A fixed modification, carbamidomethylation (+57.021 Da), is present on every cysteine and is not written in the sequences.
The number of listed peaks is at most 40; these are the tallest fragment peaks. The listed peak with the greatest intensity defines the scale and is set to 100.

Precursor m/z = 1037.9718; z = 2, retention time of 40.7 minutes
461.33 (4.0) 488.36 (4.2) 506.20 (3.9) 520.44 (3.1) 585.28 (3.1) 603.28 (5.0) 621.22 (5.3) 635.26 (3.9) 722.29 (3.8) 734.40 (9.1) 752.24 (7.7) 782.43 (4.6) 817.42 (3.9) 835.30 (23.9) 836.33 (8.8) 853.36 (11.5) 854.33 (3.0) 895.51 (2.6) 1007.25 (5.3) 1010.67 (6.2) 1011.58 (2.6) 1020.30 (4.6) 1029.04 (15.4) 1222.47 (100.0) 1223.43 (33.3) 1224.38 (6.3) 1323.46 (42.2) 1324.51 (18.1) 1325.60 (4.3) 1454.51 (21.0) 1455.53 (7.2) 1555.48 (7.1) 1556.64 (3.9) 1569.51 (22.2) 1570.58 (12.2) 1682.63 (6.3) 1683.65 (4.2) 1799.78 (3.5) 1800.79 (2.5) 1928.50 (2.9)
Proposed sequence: YGTALDMTPDDLFDMIEK (high, 99%)
Mods: none
Calculated monoisotopic mass: 2073.9275 Da
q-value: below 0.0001
Precursor neutral mass: 2073.929 Da
Residues whose order the peaks leave open: Y1-A4, P9-D11, M15-I16
Assigned peaks: y10 (1222.47) | y11 (1323.46) | y10 isotope (1223.43) | b8-H2O (835.30) | y13 (1569.51) | y12 (1454.51) | y11 isotope (1324.51) | parent-H2O++ (1029.04) | y13 isotope (1570.58) | b8 (853.36) | b7-H2O (734.40) | b8-H2O isotope (836.33) | b7 (752.24) | y12 isotope (1455.53) | b14 (1555.48) | y14 (1682.63) | b6 (621.22) | b6-H2O (603.28) | y6 (782.43) | b5-H2O (488.36) | y14 isotope (1683.65) | b5 (506.20) | y5 (635.26) | b14 isotope (1556.64) | b16 (1799.78) | y4 (520.44) | b8 isotope (854.33) | b17 (1928.50) | y7 (895.51) | b16 isotope (1800.79)

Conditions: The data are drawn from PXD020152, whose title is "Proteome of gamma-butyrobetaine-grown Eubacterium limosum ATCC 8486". The sample was obtained from Eubacterium limosum. The digest was prepared with trypsin. Spectra were acquired on Orbitrap Fusion. MS2 resolution: low (0.5 m/z tolerance).